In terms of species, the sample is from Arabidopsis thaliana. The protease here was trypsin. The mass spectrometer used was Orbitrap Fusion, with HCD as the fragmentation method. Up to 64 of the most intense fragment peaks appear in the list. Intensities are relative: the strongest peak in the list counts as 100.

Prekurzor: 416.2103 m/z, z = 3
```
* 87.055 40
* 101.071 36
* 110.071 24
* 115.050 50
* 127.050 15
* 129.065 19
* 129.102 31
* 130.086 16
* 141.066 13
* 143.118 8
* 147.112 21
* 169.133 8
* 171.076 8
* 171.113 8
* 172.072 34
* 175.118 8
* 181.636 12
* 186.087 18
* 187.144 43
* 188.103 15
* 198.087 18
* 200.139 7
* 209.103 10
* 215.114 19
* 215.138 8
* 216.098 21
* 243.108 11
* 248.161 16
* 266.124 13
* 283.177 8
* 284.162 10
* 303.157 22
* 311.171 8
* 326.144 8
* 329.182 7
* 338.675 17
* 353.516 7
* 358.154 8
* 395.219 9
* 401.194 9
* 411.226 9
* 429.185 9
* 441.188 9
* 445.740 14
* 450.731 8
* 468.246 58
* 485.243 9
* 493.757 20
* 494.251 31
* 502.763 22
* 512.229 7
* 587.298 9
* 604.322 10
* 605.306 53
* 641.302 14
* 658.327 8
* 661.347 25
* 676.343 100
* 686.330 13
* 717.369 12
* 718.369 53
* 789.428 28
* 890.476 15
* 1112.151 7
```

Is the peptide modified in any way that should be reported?
No.

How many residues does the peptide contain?
13 residues in total.

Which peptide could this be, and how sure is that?
GGGANTIAHGYTK (high, 99%)

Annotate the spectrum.
y1 147.112, y2 248.161, y3 411.226, y4 468.246, y5 605.306, y5^2 303.157, y6 676.343, y6^2 338.675, y7 789.428, y7^2 395.219, y8 890.476, y8^2 445.740, y9^2 502.763, b2 115.050, b3 172.072, b4 243.108, y1-H2O 129.102, y1-NH3 130.086, y5-H2O 587.298, y6-H2O 658.327, y9-H2O^2 493.757, y9-NH3^2 494.251, a2 87.055, a4 215.114, int(GA-CO) 101.071, int(GA) 129.065, int(AN) 186.087, int(TI-CO) 187.144, int(NT-CO) 188.103, int(NT-H2O) 198.087, int(AH) 209.103, int(TI) 215.138, int(NT) 216.098, int(AHG) 266.124, int(NTI-H2O) 311.171, int(NTI) 329.182, int(HGY) 358.154, imm. H 110.071

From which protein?
Aquaporin PIP1-2 (PIP1-2, Q06611), residues 162 to 174; number of other genes with the same peptide: 2.

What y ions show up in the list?
y1, y2, y3, y4, y5, y6, y7, y8 and y9.

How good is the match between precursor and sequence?
The m/z should be 416.2107 in theory, so the error is -0.9 ppm.